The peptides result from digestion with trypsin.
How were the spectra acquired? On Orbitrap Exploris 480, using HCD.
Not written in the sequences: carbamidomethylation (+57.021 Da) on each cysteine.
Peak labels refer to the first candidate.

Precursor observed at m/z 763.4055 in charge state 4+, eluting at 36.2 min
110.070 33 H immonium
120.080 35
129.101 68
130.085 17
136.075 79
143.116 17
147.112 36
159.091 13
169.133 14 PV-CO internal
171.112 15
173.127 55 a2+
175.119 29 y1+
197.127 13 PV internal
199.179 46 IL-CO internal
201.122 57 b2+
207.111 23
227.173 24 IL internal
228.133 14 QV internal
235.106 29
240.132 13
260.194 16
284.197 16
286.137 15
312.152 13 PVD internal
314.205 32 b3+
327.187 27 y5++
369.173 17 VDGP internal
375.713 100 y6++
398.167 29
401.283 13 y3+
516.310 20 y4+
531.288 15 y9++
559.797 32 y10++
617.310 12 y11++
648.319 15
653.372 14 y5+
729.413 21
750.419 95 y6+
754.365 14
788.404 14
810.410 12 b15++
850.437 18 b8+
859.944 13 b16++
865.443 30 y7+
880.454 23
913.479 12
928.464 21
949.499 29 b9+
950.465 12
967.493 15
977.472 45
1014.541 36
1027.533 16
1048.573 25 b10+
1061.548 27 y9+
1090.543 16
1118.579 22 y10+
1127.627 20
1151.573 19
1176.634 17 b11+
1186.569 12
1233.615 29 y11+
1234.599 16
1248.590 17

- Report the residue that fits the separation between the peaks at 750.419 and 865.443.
  The spacing of 115.024 matches aspartate (D), whose residue mass is 115.027.

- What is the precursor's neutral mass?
  Evaluating 4 × (m/z − 1.00728) gives 3049.593 Da.

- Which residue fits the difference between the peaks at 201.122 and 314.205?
  Observed difference: 113.083. Matching residue: leucine or isoleucine (L/I). Residue mass: 113.084.

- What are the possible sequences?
  1) TVLVHDGQVVQKGEEVVDGPVDPHDILR: almost certain

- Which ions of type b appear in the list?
  b2, b3, b8, b9, b10, b11, b15 and b16.

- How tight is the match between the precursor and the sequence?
  The theoretical m/z is 763.4031, which gives an error of +3.2 ppm.